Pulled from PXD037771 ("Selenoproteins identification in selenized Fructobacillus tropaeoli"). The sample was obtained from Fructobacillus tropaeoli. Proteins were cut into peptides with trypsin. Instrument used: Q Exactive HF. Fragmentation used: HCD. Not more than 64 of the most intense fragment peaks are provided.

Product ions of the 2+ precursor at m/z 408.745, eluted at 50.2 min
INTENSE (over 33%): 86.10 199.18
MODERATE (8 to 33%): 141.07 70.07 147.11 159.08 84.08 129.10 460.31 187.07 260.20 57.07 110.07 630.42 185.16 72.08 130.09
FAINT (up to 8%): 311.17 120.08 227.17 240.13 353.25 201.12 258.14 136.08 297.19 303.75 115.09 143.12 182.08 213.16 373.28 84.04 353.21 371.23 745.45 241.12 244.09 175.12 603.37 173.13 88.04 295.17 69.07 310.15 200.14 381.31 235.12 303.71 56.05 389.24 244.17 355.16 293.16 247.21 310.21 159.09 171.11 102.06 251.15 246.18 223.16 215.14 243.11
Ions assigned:
* 84.08 = Imm-K-NH3
* 86.10 = Imm-L/I
* 88.04 = Imm-D
* 129.10 = y_1-H2O+
* 130.09 = y_1-NH3+
* 147.11 = y_1+
* 159.08 = a_2+
* 187.07 = b_2+
* 240.13 = int(GIS-H2O)
* 244.09 = b_3+
* 258.14 = int(GIS)
* 260.20 = y_2+
* 371.23 = int(GISL)
* 373.28 = y_3+
* 460.31 = y_4+
* 630.42 = y_6+
* 745.45 = y_7+
Best hit: ADGISLLK 99%
Molecular formula: C36H65N9O12
Theoretical neutral mass: 815.4753 Da
Explained intensity: 50%
Backbone bonds with an ion: 7 of 7
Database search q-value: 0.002
Protein match: Large ribosomal subunit protein uL1 (rplA, A0A3F3H4S8)
Protein positions: 25-32
Taxon: Fructobacillus tropaeoli